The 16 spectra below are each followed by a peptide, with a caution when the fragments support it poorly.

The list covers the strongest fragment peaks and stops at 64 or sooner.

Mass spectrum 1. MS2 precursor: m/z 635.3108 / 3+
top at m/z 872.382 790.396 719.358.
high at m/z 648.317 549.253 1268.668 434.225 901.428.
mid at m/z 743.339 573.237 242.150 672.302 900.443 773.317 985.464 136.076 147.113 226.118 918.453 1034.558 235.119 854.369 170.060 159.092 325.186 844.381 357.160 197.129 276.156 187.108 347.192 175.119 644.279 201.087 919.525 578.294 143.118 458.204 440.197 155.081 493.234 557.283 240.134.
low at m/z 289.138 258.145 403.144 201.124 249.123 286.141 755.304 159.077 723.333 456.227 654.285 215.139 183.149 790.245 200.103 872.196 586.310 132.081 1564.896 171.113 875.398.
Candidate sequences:
- VPQMTDAELQAAVDSAEK at M+1, probability 99%
PTMs: none; Chemical formula: C79H131N21O31S; Share of listed intensity explained: 74%
Ions assigned: internal AV-CO = 143.118, y1 = 147.113, internal SA = 159.077, internal AV = 171.113, b2 = 197.129, internal QA = 200.103, internal AE = 201.087, internal PQ = 226.118, internal LQ = 242.150, y2-H2O = 258.145, y2 = 276.156, internal AVD = 286.141, b3 = 325.186, y3 = 347.192, internal PQM = 357.160, internal DSAE = 403.144, y4 = 434.225, b4 = 456.227, internal PQMT = 458.204, y5 = 549.253, internal PQMTD = 573.237, y6 = 648.317, b6-H2O = 654.285, b6 = 672.302, y7 = 719.358, b7 = 743.339, y8 = 790.396, b8-H2O = 854.369, b8 = 872.382, y9-H2O = 900.443, y9-NH3 = 901.428, y9 = 918.453, b9 = 985.464

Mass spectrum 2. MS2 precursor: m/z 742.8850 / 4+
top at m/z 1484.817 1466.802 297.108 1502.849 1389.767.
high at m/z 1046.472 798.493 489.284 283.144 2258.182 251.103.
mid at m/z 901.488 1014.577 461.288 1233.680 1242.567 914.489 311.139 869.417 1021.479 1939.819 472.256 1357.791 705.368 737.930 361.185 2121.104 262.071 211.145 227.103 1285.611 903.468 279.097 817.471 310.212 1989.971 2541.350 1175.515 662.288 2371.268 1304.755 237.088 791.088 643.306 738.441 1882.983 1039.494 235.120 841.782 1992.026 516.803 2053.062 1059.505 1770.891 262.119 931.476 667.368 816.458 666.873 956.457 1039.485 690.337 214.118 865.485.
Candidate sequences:
- KFNVPIVPHSGGVGLPEYTQHLSTIDY, probability 90%
PTMs: none; Chemical formula: C137H206N34O40; Share of listed intensity explained: 52%
Ions assigned: internal PI = 211.145, internal NV = 214.118, internal PE = 227.103, internal PH = 235.120, internal FN = 262.119, y2-H2O = 279.097, y2 = 297.108, internal VPI = 310.212, internal FNV = 361.185, a4 = 461.288, b4-NH3 = 472.256, b4 = 489.284, b9++ = 516.803, b13++ = 666.873, b22+++ = 791.088, b7 = 798.493, b9-H2O = 1014.577, y9-H2O = 1059.505, b12 = 1233.680, b14 = 1389.767, b15-H2O = 1484.817, b15 = 1502.849, b20 = 2121.104, b21 = 2258.182, b22 = 2371.268, b24-H2O = 2541.350

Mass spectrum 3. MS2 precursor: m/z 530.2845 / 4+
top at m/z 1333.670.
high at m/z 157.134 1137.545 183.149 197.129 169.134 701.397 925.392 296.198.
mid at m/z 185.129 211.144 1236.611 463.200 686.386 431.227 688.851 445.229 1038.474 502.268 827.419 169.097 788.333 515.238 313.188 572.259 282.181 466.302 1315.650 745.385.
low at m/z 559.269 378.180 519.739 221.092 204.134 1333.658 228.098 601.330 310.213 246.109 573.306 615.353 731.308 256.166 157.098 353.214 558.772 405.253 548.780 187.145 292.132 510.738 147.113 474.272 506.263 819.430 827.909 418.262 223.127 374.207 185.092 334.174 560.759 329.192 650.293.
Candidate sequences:
- AIAPIYGVPVVLHTDH[+57.0215]C[+57.0215]AK, probability 45%
- AIAPIYGVPVVLH[+57.0215]TDHC[+57.0215]AK, probability 15%
- AIAPIYGVPVVLHTD[+57.0215]HC[+57.0215]AK, probability 10%
- something else, probability 30%
These differ only in where the modification sits.
Ions assigned for the leading candidate: y1 = 147.113, internal GV = 157.098, a2 = 157.134, internal AP = 169.097, internal VP-CO = 169.134, internal PI-CO = 183.149, b2 = 185.129, internal VP = 197.129, internal PI = 211.144, internal YG = 221.092, b3 = 256.166, internal IAP = 282.181, internal VPV = 296.198, internal IYG = 334.174, b4 = 353.214, internal PIY = 374.207, y3 = 378.180, internal PIYG = 431.227, y11+++ = 445.229, y7++ = 463.200, b5 = 466.302, y8-H2O++ = 510.738, y8++ = 519.739, y9-NH3++ = 560.759, y4 = 572.259, b7 = 686.386, y13++ = 745.385, y6 = 788.333, y7 = 925.392, y8 = 1038.474, y9 = 1137.545, y10 = 1236.611, y11-H2O = 1315.650, y11 = 1333.670

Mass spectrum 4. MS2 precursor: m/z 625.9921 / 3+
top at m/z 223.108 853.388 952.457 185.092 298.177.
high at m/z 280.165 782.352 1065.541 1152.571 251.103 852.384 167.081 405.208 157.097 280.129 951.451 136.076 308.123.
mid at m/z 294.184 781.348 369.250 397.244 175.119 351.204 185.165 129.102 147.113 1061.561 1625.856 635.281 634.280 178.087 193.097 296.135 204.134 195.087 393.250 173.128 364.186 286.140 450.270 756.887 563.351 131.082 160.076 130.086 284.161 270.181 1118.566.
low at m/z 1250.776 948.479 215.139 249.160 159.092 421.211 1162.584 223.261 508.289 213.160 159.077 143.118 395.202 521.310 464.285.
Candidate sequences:
- SYIVGH[+57.0215]TPSQADVAVFK, probability 65%
- something else, probability 35%
Ions assigned: y1-H2O = 129.102, y1-NH3 = 130.086, Imm-Y = 136.076, y1 = 147.113, a2 = 223.108, b2 = 251.103, internal IVG = 270.181, internal TPS = 286.140, y2 = 294.184, b3 = 364.186, y3 = 393.250, y4 = 464.285, y5 = 563.351, y14++ = 756.887, y10 = 1061.561, y15 = 1625.856

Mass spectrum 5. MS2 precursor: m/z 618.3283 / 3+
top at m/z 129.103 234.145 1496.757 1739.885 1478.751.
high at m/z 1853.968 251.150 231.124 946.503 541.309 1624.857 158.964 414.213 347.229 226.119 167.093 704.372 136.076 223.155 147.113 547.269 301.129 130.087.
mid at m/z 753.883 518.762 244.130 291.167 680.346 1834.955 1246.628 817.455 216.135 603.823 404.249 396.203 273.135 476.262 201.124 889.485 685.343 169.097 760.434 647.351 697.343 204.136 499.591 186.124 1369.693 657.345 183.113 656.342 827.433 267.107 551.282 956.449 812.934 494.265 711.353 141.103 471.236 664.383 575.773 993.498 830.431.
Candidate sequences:
- IDKHLYHELYH[+57.0215]LSK, probability 70%
- something else, probability 30%
Ions assigned: y1-H2O = 129.103, y1-NH3 = 130.087, Imm-Y = 136.076, y1 = 147.113, a2 = 201.124, y2-H2O = 216.135, internal HL-CO = 223.155, y2 = 234.145, internal DK = 244.130, internal HL = 251.150, internal HE = 267.107, internal YH-CO = 273.135, internal YH = 301.129, y3 = 347.229, internal HLY = 414.213, internal LYH[+57.0215] = 471.236, b4-H2O = 476.262, b4 = 494.265, y11+++ = 499.591, b8++ = 518.762, y4 = 541.309, y5 = 704.372, b11++ = 753.883, y12++ = 812.934, y6 = 817.455, y7 = 946.503, y9 = 1246.628, y11-H2O = 1478.751, y11 = 1496.757, y12 = 1624.857, y13 = 1739.885

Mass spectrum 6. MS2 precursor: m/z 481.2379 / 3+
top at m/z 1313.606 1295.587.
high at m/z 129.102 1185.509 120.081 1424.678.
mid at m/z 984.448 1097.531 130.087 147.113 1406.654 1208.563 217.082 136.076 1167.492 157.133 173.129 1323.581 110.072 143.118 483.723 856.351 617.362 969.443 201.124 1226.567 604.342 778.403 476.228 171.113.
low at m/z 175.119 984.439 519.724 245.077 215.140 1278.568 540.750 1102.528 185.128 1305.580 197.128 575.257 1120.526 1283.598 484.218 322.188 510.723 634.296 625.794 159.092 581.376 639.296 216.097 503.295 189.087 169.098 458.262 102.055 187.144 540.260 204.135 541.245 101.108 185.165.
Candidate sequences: no reliable match

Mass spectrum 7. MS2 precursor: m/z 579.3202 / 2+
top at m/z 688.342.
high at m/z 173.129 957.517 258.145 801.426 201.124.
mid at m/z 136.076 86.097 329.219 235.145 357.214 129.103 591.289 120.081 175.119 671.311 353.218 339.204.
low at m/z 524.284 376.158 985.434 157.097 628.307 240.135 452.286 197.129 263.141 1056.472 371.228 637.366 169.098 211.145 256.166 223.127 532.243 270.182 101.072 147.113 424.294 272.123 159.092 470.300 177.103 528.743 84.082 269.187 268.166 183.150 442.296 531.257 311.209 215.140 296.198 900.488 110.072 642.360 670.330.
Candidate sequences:
- TVGVLPPTW[+31.9898]R, probability 90%
PTMs: dioxidation on W9; Chemical formula: C53H84N14O15; Share of listed intensity explained: 78%
Ions assigned: Imm-L/I = 86.097, internal VG-CO = 129.103, internal VG = 157.097, Imm-W = 159.092, a2 = 173.129, y1 = 175.119, internal LP-CO = 183.150, b2 = 201.124, internal LP = 211.145, b3-H2O = 240.135, internal VGV = 256.166, b3 = 258.145, internal GVL = 270.182, a4 = 329.219, b4-H2O = 339.204, b4 = 357.214, y2-NH3 = 376.158, b5-H2O = 452.286, b5 = 470.300, y4 = 591.289, y5-H2O = 670.330, y5-NH3 = 671.311, y5 = 688.342, y6 = 801.426, y7 = 900.488, y8 = 957.517

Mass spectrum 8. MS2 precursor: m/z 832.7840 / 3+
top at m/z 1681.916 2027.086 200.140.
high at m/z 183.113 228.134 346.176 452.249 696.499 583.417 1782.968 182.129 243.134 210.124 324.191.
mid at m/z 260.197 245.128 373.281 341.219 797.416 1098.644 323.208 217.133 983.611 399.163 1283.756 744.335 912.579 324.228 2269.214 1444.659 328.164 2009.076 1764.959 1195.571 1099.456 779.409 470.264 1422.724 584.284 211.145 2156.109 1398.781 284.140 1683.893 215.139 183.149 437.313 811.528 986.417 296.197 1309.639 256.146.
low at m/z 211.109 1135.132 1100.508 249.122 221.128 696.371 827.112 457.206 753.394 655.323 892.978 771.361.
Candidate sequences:
- QVLEPFTPWDGKDATDLPILIK, probability 99%
PTMs: none; Chemical formula: C117H182N26O34; Share of listed intensity explained: 85%
Ions assigned: internal LP-CO = 183.149, a2 = 200.140, b2-H2O = 210.124, b2-NH3 = 211.109, internal LP = 211.145, internal LE-CO = 215.139, internal PF-CO = 217.133, internal FT-CO = 221.128, b2 = 228.134, internal LE = 243.134, internal PF = 245.128, internal FT = 249.122, internal PW-CO = 256.146, y2 = 260.197, internal PW = 284.140, b3-H2O = 323.208, b3-NH3 = 324.191, internal LPI = 324.228, internal PFT-H2O = 328.164, b3 = 341.219, internal PFT = 346.176, y3 = 373.281, internal PWD = 399.163, internal LPIL = 437.313, b4-H2O = 452.249, b4 = 470.264, y5 = 583.417, internal PWDGK = 584.284, b6-H2O = 696.371, y6 = 696.499, internal PFTPWD = 744.335, b7-H2O = 797.416, y7 = 811.528, parent-NH3+++ = 827.112, y8 = 912.579, y9 = 983.611, y10 = 1098.644, b10-H2O = 1195.571, y12 = 1283.756, y13 = 1398.781, y15 = 1681.916, y16-H2O = 1764.959, y16 = 1782.968, y18-H2O = 2009.076, y18 = 2027.086, y19 = 2156.109, y20 = 2269.214

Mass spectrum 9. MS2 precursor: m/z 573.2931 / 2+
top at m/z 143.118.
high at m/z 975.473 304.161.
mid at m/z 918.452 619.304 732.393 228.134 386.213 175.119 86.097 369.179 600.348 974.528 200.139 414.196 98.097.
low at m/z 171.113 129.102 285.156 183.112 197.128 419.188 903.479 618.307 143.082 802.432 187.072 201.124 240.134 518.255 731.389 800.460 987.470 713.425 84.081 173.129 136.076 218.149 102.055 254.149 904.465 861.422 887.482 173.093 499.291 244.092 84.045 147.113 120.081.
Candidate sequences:
- [+57.0215]-LGGELTVDER, probability 85%
- something else, probability 15%
PTMs: carbamidomethylation on the N-terminus; Chemical formula: C47H80N14O19; Share of listed intensity explained: 78%
Ions assigned: Imm-E-H2O = 84.045, Imm-L/I = 86.097, Imm-E = 102.055, a1 = 143.118, b1 = 171.113, internal TV-CO = 173.129, y1 = 175.119, internal TV-H2O = 183.112, internal GE = 187.072, a2 = 200.139, internal TV = 201.124, b2 = 228.134, internal GGE = 244.092, b3 = 285.156, y2 = 304.161, b4 = 414.196, y3 = 419.188, y4 = 518.255, y5 = 619.304, y6 = 732.393, y8 = 918.452, y9 = 975.473

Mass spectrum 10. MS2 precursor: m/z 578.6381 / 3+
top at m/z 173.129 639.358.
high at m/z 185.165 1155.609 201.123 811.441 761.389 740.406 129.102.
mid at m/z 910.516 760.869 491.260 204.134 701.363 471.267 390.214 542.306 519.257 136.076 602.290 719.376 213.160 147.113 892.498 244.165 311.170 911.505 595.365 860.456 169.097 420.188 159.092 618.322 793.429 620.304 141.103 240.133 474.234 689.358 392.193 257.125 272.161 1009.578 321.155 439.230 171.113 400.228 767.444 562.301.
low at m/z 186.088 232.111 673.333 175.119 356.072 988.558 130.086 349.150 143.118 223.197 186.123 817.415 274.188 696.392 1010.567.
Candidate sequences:
- VLSTDNDKVAQATWGK at M+1, probability 90%
PTMs: none; Chemical formula: C75H121N21O26; Share of listed intensity explained: 25%
Ions assigned: y1-H2O = 129.102, y1-NH3 = 130.086, y1 = 147.113, Imm-W = 159.092, a2 = 185.165, y2-H2O = 186.123, y2 = 204.134, b2 = 213.160, y3 = 390.214, y4-NH3 = 474.234, y4 = 491.260, y5 = 562.301, y6-NH3 = 673.333, y14++ = 760.869, y7 = 761.389, y15++ = 817.415, y8 = 860.456, y9 = 988.558

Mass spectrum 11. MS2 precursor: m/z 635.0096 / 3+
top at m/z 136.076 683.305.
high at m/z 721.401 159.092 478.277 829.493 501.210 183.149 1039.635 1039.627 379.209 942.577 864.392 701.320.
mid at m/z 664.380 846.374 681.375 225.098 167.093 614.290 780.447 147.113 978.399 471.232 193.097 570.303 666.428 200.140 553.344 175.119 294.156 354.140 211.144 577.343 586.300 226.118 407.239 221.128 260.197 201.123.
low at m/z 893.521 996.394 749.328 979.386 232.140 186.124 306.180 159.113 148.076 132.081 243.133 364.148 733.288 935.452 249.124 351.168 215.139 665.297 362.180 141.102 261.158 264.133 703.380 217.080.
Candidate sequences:
- HSEFISYPIYLH[+57.0215]VLK, probability 75%
- something else, probability 25%
Ions assigned: Imm-Y = 136.076, y1 = 147.113, internal PI-CO = 183.149, internal IS = 201.123, internal PI = 211.144, internal SE = 217.080, b2 = 225.098, y2 = 260.197, internal FI = 261.158, internal H[+57.0215]V = 294.156, b6++ = 351.168, b3 = 354.140, internal SEF = 364.148, internal LH[+57.0215]V = 407.239, internal YLH[+57.0215] = 471.232, b4 = 501.210, y4 = 553.344, internal YLH[+57.0215]V = 570.303, a5 = 586.300, b5 = 614.290, y5 = 666.428, internal PIYLH[+57.0215] = 681.375, b6-H2O = 683.305, b6 = 701.320, y6 = 829.493, b7-H2O = 846.374, b7 = 864.392, y7 = 942.577, y8 = 1039.627

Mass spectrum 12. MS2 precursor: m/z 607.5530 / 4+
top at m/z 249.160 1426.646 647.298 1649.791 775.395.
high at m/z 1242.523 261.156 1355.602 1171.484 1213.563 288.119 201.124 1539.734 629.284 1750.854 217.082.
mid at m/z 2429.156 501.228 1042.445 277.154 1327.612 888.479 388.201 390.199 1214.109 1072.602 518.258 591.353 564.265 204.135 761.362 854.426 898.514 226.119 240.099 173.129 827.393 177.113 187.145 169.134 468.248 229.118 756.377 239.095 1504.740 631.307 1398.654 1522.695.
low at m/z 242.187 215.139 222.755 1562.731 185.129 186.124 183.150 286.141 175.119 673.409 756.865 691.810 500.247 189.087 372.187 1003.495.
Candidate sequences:
- YITDAITPEEAIALLKEQEGGK with a calcium ion in place of two protons (+37.947 Da) (unlocalised), probability 90%
Ions assigned: internal AI = 185.129, y2-H2O = 186.124, internal IT-CO = 187.145, internal TD-CO = 189.087, y2 = 204.135, internal IT = 215.139, internal TD = 217.082, internal LK = 242.187, a2 = 249.160, y3 = 261.156, b2 = 277.154, internal TDA = 288.119, y4-H2O = 372.187, y7++ = 388.201, y4 = 390.199, y5-H2O = 500.247, y5-NH3 = 501.228, y5 = 518.258, b5 = 564.265, y6-H2O = 629.284, y6 = 647.298, y7 = 775.395, y8 = 888.479, y10 = 1072.602, b10 = 1171.484, parent++ = 1214.109, b11 = 1242.523, a12 = 1327.612, b12 = 1355.602, a13 = 1398.654, b13 = 1426.646, b14 = 1539.734, y16 = 1750.854

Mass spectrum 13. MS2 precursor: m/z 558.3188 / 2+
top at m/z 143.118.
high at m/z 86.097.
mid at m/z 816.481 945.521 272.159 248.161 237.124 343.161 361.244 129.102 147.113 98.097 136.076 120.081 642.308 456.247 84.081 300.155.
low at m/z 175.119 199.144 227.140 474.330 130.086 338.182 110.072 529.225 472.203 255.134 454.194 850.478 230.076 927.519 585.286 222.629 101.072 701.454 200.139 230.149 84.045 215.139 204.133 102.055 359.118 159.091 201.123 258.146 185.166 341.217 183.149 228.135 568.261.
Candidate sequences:
- [+57.0215]-IEDNLLITK, probability 85%
- something else, probability 15%
PTMs: carbamidomethylation on the N-terminus; Chemical formula: C49H86N12O17; Share of listed intensity explained: 78%
Ions assigned: Imm-E-H2O = 84.045, Imm-K-NH3 = 84.081, Imm-L/I = 86.097, Imm-E = 102.055, y1-H2O = 129.102, y1-NH3 = 130.086, a1 = 143.118, y1 = 147.113, internal NL-CO = 200.139, internal IT = 215.139, internal NL = 228.135, internal DN = 230.076, y2-H2O = 230.149, y2 = 248.161, a2 = 272.159, b2 = 300.155, internal NLL = 341.217, internal DNL = 343.161, internal EDN = 359.118, y3 = 361.244, internal DNLL = 456.247, internal EDNL = 472.203, y4 = 474.330, b4 = 529.225, b5 = 642.308, y6 = 701.454, y7 = 816.481, y8-H2O = 927.519, y8 = 945.521

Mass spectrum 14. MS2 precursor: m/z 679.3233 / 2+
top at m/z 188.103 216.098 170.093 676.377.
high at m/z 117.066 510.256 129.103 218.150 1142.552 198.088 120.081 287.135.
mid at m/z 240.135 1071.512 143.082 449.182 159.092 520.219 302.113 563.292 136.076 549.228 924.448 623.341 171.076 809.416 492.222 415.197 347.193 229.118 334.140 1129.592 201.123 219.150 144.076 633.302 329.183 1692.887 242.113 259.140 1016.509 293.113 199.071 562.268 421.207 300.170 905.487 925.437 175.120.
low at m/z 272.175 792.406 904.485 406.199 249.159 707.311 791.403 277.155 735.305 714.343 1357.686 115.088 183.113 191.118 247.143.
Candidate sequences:
- [+57.0215]-SAAFDWIYEKA, probability 70%
- something else, probability 30%
Ions assigned: internal AA-CO = 115.088, a1 = 117.066, Imm-F = 120.081, Imm-Y = 136.076, internal AA = 143.082, Imm-W = 159.092, a2 = 188.103, b2-H2O = 198.088, y2-NH3 = 201.123, b2 = 216.098, y2 = 218.150, internal IY-CO = 249.159, a3 = 259.140, internal WI-CO = 272.175, internal IY = 277.155, b3 = 287.135, internal YE = 293.113, internal WI = 300.170, internal DW = 302.113, y3-H2O = 329.183, internal AFD = 334.140, y3 = 347.193, internal IYE = 406.199, internal DWI = 415.197, internal YEK = 421.207, internal FDW = 449.182, y4 = 510.256, internal AFDW = 520.219, b5 = 549.228, internal FDWI = 562.268, y5 = 623.341, a6 = 707.311, b6 = 735.305, y6-H2O = 791.403, y6 = 809.416, y7 = 924.448, y8 = 1071.512, y9 = 1142.552

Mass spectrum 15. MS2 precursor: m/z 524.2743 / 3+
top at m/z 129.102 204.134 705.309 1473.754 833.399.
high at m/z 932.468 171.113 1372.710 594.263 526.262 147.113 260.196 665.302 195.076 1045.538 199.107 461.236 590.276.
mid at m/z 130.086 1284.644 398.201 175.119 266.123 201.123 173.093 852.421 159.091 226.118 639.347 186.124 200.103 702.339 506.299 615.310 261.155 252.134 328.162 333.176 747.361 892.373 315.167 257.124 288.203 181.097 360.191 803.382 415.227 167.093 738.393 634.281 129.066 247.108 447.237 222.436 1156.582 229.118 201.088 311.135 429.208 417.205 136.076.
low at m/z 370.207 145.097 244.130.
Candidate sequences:
- PTAQQIVKDEGAEGK, probability 99%
PTMs: none; Chemical formula: C66H111N19O25; Share of listed intensity explained: 67%
Ions assigned: internal GA = 129.066, y1-H2O = 129.102, y1-NH3 = 130.086, internal TA-CO = 145.097, y1 = 147.113, y3++ = 167.093, a2 = 171.113, internal TA = 173.093, b2-H2O = 181.097, y2-H2O = 186.124, b2 = 199.107, internal AQ = 200.103, internal AE = 201.088, y2 = 204.134, internal KD = 244.130, b3-H2O = 252.134, internal QQ = 257.124, y3-H2O = 315.167, internal AQQ = 328.162, y3 = 333.176, a4 = 370.207, b4 = 398.201, y8++ = 417.205, internal TAQQ = 429.208, y5 = 461.236, b5 = 526.262, y6 = 590.276, b6 = 639.347, y7 = 705.309, y8 = 833.399, y9 = 932.468, y11-NH3 = 1156.582, y12-NH3 = 1284.644, y13 = 1372.710, y14 = 1473.754

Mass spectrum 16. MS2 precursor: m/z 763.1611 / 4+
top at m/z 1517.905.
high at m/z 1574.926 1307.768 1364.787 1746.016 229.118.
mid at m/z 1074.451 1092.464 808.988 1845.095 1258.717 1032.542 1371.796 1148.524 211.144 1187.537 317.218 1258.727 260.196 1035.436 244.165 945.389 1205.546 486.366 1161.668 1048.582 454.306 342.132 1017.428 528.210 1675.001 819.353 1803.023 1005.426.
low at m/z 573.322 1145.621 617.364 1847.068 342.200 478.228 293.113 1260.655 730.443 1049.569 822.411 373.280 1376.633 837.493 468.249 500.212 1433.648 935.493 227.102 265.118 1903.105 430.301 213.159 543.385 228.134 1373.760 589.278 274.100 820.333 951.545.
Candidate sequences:
- YEK[+57.0215]PEDWSIVEVPLPELRPNDILIK, probability 50%
- [+57.0215]-YEKPEDWSIVEVPLPELRPNDILIK, probability 15%
- something else, probability 35%
These differ only in where the modification sits.
Ions assigned for the leading candidate: internal PL = 211.144, internal IV = 213.159, internal PE = 227.102, internal VE = 229.118, y2 = 260.196, a2 = 265.118, b2 = 293.113, internal PED = 342.132, internal IVE = 342.200, y3 = 373.280, b3 = 478.228, y4 = 486.366, internal PEDW = 528.210, y14++ = 808.988, b6 = 819.353, b7 = 1005.426, b8-H2O = 1074.451, b8 = 1092.464, b9-H2O = 1187.537, b9 = 1205.546, y11 = 1307.768, b11 = 1433.648, y13 = 1517.905, y15 = 1746.016, y16 = 1845.095

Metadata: Species sampled: Verticillium dahliae JR2. The enzyme used for digestion was trypsin. What were the spectra measured on? Q Exactive HF. The software merged each recognised isotope cluster into one peak at charge 1.